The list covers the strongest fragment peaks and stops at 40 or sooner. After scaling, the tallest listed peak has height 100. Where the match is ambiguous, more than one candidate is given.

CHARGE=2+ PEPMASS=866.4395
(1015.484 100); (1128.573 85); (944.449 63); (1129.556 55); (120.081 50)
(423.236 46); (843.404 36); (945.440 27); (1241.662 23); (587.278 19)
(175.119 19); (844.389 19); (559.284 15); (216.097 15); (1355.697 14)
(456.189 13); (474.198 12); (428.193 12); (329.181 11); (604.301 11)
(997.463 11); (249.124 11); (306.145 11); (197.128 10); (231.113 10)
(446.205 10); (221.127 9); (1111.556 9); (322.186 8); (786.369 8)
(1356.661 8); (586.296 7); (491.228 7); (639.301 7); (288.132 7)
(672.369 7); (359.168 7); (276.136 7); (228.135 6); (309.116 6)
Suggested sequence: AGFTNLLATGFTDTFR - 0.99
PTMs: none | Chemical formula: C79H118N20O24 | Precursor error: +1.0 ppm | Intensity explained: 78% | Cleavages seen: 12 of 15 | Protein's organism: Streptococcus pneumoniae
Peak identities:
(1015.484 100) <y9>; (1128.573 85) <y10>; (944.449 63) <y8>; (1129.556 55) <?>; (120.081 50) <Imm-F>
(423.236 46) <y3>; (843.404 36) <y7>; (945.440 27) <?>; (1241.662 23) <y11>; (587.278 19) <b6-17>
(175.119 19) <y1>; (844.389 19) <?>; (559.284 15) <?>; (216.097 15) <int. TN>; (1355.697 14) <y12>
(456.189 13) <?>; (474.198 12) <b5-17>; (428.193 12) <?>; (329.181 11) <int. TNL>; (604.301 11) <b6>
(997.463 11) <y9-18>; (249.124 11) <int. FT>; (306.145 11) <int. GFT>; (197.128 10) <?>; (231.113 10) <int. FT-18>
(446.205 10) <?>; (221.127 9) <int. FT-28>; (1111.556 9) <y10-17>; (322.186 8) <y2>; (786.369 8) <y6>
(1356.661 8) <?>; (586.296 7) <b6-18>; (491.228 7) <b5>; (639.301 7) <y5>; (288.132 7) <int. GFT-18>
(672.369 7) <?>; (359.168 7) <b4-18>; (276.136 7) <b3>; (228.135 6) <int. NL>; (309.116 6) <?>

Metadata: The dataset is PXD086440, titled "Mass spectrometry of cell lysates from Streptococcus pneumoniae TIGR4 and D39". The study's record names Streptococcus pneumoniae TIGR4 and Streptococcus pneumoniae D39. Sample details: strain: TIGR4; genotype: wild type; material: cell lysate; extract: size-exclusion fractions 4-5, >10 kDa, SDS-PAGE band. The proteins were cleaved with trypsin. The measurements were made on Q Exactive HF.